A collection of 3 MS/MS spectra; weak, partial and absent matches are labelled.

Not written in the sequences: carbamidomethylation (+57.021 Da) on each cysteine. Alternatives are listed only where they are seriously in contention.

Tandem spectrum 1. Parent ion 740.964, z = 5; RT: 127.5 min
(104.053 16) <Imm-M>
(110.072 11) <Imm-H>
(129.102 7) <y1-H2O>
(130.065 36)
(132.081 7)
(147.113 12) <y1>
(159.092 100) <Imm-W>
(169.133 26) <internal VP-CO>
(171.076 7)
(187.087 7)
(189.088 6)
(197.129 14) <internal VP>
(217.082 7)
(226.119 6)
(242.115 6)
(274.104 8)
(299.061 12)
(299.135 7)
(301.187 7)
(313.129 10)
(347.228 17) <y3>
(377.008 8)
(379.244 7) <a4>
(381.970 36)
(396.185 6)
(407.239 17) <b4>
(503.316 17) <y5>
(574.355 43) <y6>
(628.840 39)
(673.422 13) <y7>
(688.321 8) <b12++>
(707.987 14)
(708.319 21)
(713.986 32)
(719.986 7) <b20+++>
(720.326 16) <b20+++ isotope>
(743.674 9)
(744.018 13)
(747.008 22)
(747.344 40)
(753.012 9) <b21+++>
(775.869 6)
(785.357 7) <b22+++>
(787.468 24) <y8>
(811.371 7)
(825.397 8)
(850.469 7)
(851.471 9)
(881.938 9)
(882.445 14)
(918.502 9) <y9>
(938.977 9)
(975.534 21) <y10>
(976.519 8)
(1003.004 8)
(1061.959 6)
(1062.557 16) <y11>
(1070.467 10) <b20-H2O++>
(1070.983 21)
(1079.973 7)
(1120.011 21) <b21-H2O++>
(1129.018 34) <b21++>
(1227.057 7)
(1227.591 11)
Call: LGVHPLSCHGW[Dioxidation]VLGEHGDSSVPVWSGMNVAGVSLK
Chance of being right: 35%

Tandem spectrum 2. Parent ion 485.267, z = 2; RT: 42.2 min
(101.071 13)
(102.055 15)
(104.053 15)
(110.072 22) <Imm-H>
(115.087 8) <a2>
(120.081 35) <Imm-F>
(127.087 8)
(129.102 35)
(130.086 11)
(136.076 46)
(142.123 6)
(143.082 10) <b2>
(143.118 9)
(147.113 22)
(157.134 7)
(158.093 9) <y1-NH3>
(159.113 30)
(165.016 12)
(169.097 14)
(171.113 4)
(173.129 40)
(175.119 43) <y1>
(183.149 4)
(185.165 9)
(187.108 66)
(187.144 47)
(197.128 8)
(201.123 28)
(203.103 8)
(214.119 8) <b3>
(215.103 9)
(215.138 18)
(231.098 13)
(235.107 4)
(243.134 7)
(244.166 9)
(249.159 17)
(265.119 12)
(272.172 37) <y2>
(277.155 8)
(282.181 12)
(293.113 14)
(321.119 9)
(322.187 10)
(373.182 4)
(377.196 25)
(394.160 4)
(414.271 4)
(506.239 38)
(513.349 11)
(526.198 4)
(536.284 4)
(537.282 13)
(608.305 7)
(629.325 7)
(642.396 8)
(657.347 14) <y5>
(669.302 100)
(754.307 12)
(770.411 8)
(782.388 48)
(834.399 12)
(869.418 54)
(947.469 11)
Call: AAAVTFHPR
Chance of being right: 35%

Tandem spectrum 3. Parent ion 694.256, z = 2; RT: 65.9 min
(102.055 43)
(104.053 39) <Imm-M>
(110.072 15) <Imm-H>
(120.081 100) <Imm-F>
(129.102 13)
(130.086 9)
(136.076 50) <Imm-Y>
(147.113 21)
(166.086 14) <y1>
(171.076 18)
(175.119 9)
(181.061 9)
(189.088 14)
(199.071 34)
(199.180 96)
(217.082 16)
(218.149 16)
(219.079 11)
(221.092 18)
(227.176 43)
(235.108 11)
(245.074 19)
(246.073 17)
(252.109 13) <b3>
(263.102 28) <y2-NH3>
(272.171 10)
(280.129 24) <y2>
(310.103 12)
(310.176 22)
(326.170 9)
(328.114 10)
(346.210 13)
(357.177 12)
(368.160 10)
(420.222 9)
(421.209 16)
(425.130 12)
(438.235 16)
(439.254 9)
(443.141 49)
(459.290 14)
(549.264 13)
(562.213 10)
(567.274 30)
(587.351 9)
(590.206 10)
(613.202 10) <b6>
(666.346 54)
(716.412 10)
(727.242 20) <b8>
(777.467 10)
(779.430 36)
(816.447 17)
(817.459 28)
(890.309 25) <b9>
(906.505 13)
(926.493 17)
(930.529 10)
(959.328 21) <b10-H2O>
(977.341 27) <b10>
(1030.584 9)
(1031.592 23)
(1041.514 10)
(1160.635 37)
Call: GGHMDDGGYSMNF
Chance of being right: 99%
Modified residues: none
Residues the ladder does not order: G1-H3, M4-D6

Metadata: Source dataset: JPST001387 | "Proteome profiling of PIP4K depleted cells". Source species: Homo sapiens. Proteins were proteolysed with trypsin. Mass spectrometer used: Q Exactive.